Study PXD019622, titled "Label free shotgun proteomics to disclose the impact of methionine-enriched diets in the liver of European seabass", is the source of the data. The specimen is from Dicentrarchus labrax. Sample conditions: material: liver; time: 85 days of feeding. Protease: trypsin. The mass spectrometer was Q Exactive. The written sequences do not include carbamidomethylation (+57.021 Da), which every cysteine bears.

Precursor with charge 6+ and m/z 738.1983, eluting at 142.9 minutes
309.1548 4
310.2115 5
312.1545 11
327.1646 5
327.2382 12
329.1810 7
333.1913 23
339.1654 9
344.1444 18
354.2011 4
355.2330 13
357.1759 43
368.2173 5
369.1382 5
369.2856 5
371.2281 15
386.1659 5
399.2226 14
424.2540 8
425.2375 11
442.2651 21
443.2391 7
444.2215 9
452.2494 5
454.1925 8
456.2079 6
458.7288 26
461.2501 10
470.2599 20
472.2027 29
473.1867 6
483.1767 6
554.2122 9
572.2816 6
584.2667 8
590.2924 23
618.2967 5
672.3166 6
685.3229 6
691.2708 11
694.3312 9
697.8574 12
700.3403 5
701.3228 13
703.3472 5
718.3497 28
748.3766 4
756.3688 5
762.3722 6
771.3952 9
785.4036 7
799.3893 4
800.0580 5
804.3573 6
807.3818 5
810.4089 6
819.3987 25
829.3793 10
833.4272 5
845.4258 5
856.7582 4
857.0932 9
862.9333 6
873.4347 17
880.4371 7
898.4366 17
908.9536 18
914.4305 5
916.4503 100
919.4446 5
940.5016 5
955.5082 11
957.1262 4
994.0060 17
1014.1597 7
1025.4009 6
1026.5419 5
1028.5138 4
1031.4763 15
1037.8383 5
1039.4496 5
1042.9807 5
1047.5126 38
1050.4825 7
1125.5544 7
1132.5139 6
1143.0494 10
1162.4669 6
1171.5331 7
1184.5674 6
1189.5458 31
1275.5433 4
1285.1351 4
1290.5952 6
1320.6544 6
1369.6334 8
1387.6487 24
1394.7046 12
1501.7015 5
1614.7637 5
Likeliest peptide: GLDLAGLLDDLEKAPEHSIFVLHACAHNPTGTDPTQEQWK (0.90)
Mods: only the fixed ones
Chemical formula: C195H299N53O63S
Monoisotopic mass: 4423.1543 Da
Cleavages seen: 14 of 39
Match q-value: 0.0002
Observed mass: 4423.146 Da
Assigned peaks: 309.15 int. PTQ-H2O, 327.16 int. PTQ, 329.18 int. EKA, 333.19 y2, 344.14 int. LDD, 355.23 int. LAGL, 357.18 int. DLAG, 371.23 a4, 386.17 int. QEQ, 399.22 b4, 442.27 a5, 443.24 y3-H2O, 444.22 y3-NH3, 452.25 b5-H2O, 456.21 int. PTQE, 458.73 y7++, 461.25 y3, 470.26 b5, 472.20 int. PTGTD, 473.19 int. DDLE, 483.18 int. CAHN, 572.28 y4-H2O, 584.27 int. PTQEQ, 590.29 y4, 685.32 y12-H2O++, 694.33 y12++, 700.34 y5-H2O, 701.32 y5-NH3, 718.35 y5, 819.40 y6, 898.44 y7-H2O, 916.45 y7, 1031.48 y8, 1039.45 y18++, 1171.53 y10-H2O, 1189.55 y10, 1290.60 y11, 1369.63 y12-H2O, 1387.65 y12, 1501.70 y13